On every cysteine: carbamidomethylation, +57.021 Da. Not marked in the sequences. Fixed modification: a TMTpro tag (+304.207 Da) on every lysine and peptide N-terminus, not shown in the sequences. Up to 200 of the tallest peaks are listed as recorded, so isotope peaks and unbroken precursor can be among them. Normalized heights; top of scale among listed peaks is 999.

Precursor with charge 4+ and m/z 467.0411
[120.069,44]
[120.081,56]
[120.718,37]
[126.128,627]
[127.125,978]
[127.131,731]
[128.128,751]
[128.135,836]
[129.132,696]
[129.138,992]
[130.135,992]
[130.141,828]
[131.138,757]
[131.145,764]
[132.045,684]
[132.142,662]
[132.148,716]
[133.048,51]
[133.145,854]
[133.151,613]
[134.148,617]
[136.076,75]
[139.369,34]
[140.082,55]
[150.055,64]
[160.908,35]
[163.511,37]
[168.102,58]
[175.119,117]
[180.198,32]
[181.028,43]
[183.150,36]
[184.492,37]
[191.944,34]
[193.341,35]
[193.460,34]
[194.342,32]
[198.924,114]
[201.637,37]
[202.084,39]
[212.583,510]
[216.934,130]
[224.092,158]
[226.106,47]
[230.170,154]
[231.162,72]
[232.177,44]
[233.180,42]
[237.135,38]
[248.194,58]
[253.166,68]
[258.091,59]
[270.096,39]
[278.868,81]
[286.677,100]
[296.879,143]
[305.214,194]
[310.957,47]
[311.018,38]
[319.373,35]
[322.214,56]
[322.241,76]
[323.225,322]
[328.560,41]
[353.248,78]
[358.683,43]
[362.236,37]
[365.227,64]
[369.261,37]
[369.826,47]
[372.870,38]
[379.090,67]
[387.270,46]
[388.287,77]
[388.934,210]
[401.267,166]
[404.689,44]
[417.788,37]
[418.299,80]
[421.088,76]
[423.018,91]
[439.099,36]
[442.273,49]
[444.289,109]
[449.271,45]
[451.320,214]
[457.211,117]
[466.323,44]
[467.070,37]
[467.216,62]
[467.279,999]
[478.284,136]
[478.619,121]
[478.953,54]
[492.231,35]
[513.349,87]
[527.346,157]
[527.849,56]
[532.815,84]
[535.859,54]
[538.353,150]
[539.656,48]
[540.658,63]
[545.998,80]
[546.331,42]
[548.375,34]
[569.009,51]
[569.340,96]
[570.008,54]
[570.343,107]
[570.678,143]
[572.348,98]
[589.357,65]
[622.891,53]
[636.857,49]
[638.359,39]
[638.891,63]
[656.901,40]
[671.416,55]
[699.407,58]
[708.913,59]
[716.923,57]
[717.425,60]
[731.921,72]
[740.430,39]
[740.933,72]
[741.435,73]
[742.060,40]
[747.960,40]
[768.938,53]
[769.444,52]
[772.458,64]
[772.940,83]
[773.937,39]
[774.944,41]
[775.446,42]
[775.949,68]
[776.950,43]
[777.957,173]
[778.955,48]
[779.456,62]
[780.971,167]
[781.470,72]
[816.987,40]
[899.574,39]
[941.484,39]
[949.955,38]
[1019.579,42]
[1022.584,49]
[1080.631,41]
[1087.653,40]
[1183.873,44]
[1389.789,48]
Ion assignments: 451.320 y1, 538.353 y2, 532.815 y6++, 589.357 y7++, 638.891 y8++, 231.162 b1++, 401.267 b4++, 535.859 b6++, 572.348 b2-NH3, 286.677 b2-NH3++, 671.416 b3-NH3, 527.346 b6-NH3++, 699.407 b9-NH3++, 305.214 whole tag, 126.128 reporter, 127.125 reporter, 127.131 reporter, 128.128 reporter, 128.135 reporter, 129.132 reporter, 129.138 reporter, 130.135 reporter, 130.141 reporter, 131.138 reporter, 131.145 reporter, 132.142 reporter, 132.148 reporter, 133.145 reporter, 133.151 reporter, 134.148 reporter, 527.849 b6-NH3++ iso1
Peptide: RQVLIRPCSK
ID confidence: 99%
Other contenders: none found
Mods: only the fixed ones
Elemental formula: C69[13C]14H147N21[15N]4O20S
Bond coverage: 7 of 9
From protein: Small ribosomal subunit protein uS8 (Rps15a, P62245)
Protein positions: 23-32
Species: Mus musculus
Observed mass: 1864.135 Da
Order not fixed by the main ion series: I5-R6, P7-C8

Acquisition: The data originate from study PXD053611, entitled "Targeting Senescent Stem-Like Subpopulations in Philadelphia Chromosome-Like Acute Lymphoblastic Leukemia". The material is from Mus musculus. Experimental condition: run type: fraction series; material: leukemia cells from xenograft; health: CRLF2-rearranged Ph-like B-cell acute lymphoblastic leukemia; treatment: ruxolitinib in vivo; extract: TiO2 phosphopeptide enrichment; mixed channels: ruxolitinib 0, 3, 7, 28, 56 days in two xenograft models; fraction: 19. Cleavage enzyme: trypsin. The measurements used Q Exactive HF as the mass spectrometer and HCD for fragmentation.